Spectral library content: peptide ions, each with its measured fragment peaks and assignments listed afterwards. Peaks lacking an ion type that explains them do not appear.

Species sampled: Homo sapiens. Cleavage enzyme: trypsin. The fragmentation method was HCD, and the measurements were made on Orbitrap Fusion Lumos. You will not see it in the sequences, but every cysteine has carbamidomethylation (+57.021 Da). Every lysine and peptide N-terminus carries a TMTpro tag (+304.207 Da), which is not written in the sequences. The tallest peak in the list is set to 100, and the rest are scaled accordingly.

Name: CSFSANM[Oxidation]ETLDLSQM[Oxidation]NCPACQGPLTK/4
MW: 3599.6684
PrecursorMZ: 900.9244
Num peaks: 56
155.081 9 int. GP
169.097 5 int. PA
183.149 12 int. PL-CO
211.144 6 int. PL
262.085 11 int. NM[Oxidation]
268.165 5 int. GPL
277.085 7 int. M[Oxidation]E
289.096 10 int. CQ
305.214 8 intact tag
329.127 15 int. CPA
330.166 5 int. TLD
346.118 5 int. CQG
381.755 19 y4++
390.144 4 int. QM[Oxidation]N
391.128 5 int. NM[Oxidation]E
410.266 6 y5++
422.116 5 int. M[Oxidation]NC
451.320 100 y1
457.186 11 int. PACQ
465.245 15 b1
465.290 5 y6-H2O++
477.176 6 int. SQM[Oxidation]N
514.207 9 int. PACQG
552.277 12 b2
552.367 92 y2
629.844 6 y9-NH3++
638.356 19 y9++
665.451 22 y3
671.349 7 a3
699.344 38 b3
762.504 65 y4
768.367 6 b4-H2O
786.377 37 b4
801.516 6 y5-H2O
819.525 74 y5
829.419 5 a5
839.403 9 b5-H2O
857.414 39 b5
930.558 17 y6-NH3
947.584 11 y6
971.455 41 b6
1107.615 11 y7
1118.491 10 b7
1178.650 5 y8
1183.536 5 b8-CH4SO
1247.533 12 b8
1275.703 31 y9
1284.588 5 b9-CH4SO
1330.570 4 b9-H2O
1348.582 7 b9
1461.667 6 b10
1462.662 8 b10 M+1
1512.695 4 b11-CH4SO
1576.692 9 b11
1577.694 10 b11 M+1
1689.776 5 b12
Reliability: 99%